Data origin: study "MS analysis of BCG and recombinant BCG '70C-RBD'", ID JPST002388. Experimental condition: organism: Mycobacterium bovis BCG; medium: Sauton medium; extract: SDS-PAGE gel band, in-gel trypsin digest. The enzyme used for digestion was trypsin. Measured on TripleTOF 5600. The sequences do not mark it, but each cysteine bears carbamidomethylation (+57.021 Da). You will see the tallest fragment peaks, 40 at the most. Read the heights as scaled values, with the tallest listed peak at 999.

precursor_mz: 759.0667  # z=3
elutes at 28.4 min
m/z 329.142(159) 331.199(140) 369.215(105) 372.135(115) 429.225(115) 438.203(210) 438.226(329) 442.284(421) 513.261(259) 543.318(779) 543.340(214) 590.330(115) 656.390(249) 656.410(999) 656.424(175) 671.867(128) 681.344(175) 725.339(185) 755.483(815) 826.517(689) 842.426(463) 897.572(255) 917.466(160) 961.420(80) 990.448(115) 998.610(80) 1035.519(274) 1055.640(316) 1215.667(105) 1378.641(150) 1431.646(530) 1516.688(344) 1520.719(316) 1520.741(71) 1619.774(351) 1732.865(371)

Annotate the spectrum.
369.215 (int. TPVA) | 442.284 (y_4) | 513.261 (b_6) | 543.318 (y_5) | 656.410 (y_6) | 725.339 (b_8-H2O) | 755.483 (y_7) | 826.517 (y_8) | 842.426 (b_9) | 897.572 (y_9) | 998.610 (y_10) | 1055.640 (y_11) | 1215.667 (y_12) | 1378.641 (b_14) | 1431.646 (b_15-H2O) | 1520.719 (b_16) | 1619.774 (b_17) | 1732.865 (b_18)

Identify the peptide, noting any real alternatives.
AAAGEITEVFACGTAAVITPVAR
ID confidence: 0.99

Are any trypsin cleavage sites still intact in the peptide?
Missed sites: 0.

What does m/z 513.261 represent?
The ion observed at m/z 513.261 is b_6. It represents the first 6 residues (AAAGEI), charge 1+.